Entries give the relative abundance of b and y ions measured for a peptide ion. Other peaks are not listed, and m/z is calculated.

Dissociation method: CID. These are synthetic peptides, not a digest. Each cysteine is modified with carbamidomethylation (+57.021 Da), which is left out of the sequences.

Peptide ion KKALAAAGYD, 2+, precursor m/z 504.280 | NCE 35
257.20	70	b2
292.20	90	b6 2+
297.11	280	y2
327.72	40	b7 2+
328.23	70	b3
354.13	120	y3
356.23	40	b8 2+
425.17	260	y4
437.76	999	b9 2+
440.23	140	y9 2+
441.32	250	b4
496.20	529	y5
512.36	210	b5
567.24	160	y6
583.39	450	b6
654.43	889	b7
680.33	50	y7
711.45	500	b8
751.36	70	y8
874.51	210	b9
879.46	160	y9

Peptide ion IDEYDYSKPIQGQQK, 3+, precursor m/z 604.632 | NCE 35
229.12	150	b2
230.63	10	y4 2+
358.16	90	b3
399.73	80	y7 2+
460.25	40	y4
463.77	60	y8 2+
507.29	100	y9 2+
507.72	100	b8 2+
521.22	60	b4
588.82	230	y10 2+
636.25	50	b5
646.34	420	y11 2+
701.39	10	y6
727.87	430	y12 2+
792.39	919	y13 2+
798.45	120	y7
799.31	70	b6
849.90	999	y14 2+
886.35	20	b7
1014.44	30	b8

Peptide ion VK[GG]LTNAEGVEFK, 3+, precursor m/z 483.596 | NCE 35
147.11	20	y1
228.15	10	b3 2+
261.65	30	y4 2+
278.68	20	b4 2+
290.16	30	y5 2+
294.18	140	y2
335.70	40	b5 2+
342.21	70	b2
354.68	120	y6 2+
371.22	370	b6 2+
390.20	230	y7 2+
423.22	170	y3
435.74	569	b7 2+
447.22	90	y8 2+
455.30	130	b3
464.25	739	b8 2+
497.75	30	y9 2+
513.78	70	b9 2+
522.29	90	y4
554.29	100	y10 2+
556.35	50	b4
578.30	70	b10 2+
579.31	999	y5
651.84	70	b11 2+
670.39	170	b5
675.36	50	y11 2+
708.36	340	y6
741.43	160	b6
779.39	50	y7
870.47	10	b7

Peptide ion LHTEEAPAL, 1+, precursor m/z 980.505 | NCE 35
300.19	20	y3
352.20	20	b3
481.24	30	b4
610.28	110	b5
681.32	999	b6
730.36	30	y7
778.37	40	b7
849.41	200	b8
867.42	20	y8

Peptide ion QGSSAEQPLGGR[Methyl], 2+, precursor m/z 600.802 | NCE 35
186.09	10	b2
246.16	30	y2
273.12	10	b3
303.18	140	y3
360.15	10	b4
385.71	10	y7 2+
416.26	30	y4
431.19	20	b5
508.26	30	y10 2+
513.31	999	y5
536.77	20	y11 2+
560.23	70	b6
641.37	350	y6
688.29	110	b7
770.42	300	y7
841.45	100	y8
898.43	30	b9
928.48	100	y9
955.45	10	b10
1015.52	40	y10

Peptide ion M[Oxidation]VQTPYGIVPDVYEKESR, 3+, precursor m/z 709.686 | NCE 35
247.11	70	b2
262.15	40	y2
375.17	100	b3
455.74	30	y7 2+
476.22	110	b4
519.29	10	y4
561.77	200	y9 2+
611.31	70	y10 2+
667.85	80	y11 2+
696.36	70	y12 2+
777.89	50	y13 2+
811.39	20	y6
826.42	999	y14 2+
876.94	579	y15 2+
906.44	30	b8
933.45	310	b16 2+
940.97	649	y16 2+
990.51	50	y17 2+
1005.51	40	b9
1122.54	130	y9
1221.61	20	y10

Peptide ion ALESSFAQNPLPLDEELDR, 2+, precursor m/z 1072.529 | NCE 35
401.20	30	b4
403.23	30	y3
488.24	60	b5
532.27	60	y4
550.29	20	y9 2+
635.30	50	b6
655.83	30	y11 2+
661.32	100	y5
706.34	60	b7
755.38	30	y13 2+
776.34	120	y6
828.92	50	y14 2+
834.40	100	b8
872.43	50	y15 2+
889.43	60	y7
915.95	60	y16 2+
948.44	190	b9
980.47	509	y17 2+
986.48	999	y8
1037.01	70	y18 2+
1045.49	150	b10
1099.56	40	y9
1158.58	130	b11
1196.62	679	y10
1255.63	30	b12
1310.66	300	y11
1368.72	40	b13
1438.72	60	y12
1483.74	20	b14
1509.75	90	y13
1656.82	20	y14

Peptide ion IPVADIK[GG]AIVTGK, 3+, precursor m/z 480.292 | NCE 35
204.13	48	y2
211.14	79	b2
259.17	16	y5 2+
305.18	238	y3
310.21	95	b3
381.25	48	b4
404.25	555	y4
415.76	301	y7 2+
426.25	381	b7 2+
461.77	349	b8 2+
472.30	349	y8 2+
496.28	460	b5
517.33	460	y5
518.31	286	b9 2+
529.81	32	y9 2+
565.33	127	y10 2+
567.85	111	b10 2+
588.37	920	y6
609.36	381	b6
614.87	381	y11 2+
618.37	48	b11 2+
663.39	999	y12 2+
830.51	32	y7
851.50	32	b7
922.54	32	b8